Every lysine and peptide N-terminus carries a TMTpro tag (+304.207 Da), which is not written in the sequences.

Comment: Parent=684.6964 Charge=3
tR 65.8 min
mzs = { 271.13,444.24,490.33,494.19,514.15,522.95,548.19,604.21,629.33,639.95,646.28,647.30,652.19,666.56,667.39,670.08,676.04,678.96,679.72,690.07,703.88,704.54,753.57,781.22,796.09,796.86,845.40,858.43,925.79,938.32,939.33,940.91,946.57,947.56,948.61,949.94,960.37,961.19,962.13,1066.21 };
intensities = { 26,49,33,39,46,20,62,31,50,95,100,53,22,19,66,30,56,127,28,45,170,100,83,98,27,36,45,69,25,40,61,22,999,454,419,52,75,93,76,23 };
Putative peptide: RPPFGQGYAQPGPGYR, 0.99
Chemical formula: C88[13C]7H139N25[15N]2O24 | Monoisotopic mass: 2051.0662 Da | Intensity explained: 19% | Organism: Mus musculus | Precursor neutral mass: 2051.067 Da | Order not shown by the fragments: R1-G7, P11-G12, P13-R16
Identified fragments: 646.28 [y6] | 845.40 [y8] | 522.95 [b7++] | 639.95 [b9++] | 703.88 [b10++] | 781.22 [b12++] | 629.33 [y6-NH3] | 678.96 [precursor-H2O+++] | 647.30 [y6 M+1]

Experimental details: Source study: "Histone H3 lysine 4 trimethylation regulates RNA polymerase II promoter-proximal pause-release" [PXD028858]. The origin of the sample is Mus musculus. Recorded for this sample: strain: E14 embryonic stem cells, DPY30-mAID; material: cells; extract: immunoprecipitate; mixed conditions: vehicle (DMSO) 0 h and auxin 8 h; anti-RNA polymerase II and IgG control pull-downs. Digestion protease: trypsin. MS/MS on Orbitrap Fusion Lumos, fragmentation by CID. The fragment scans are low resolution (about ±0.5 m/z).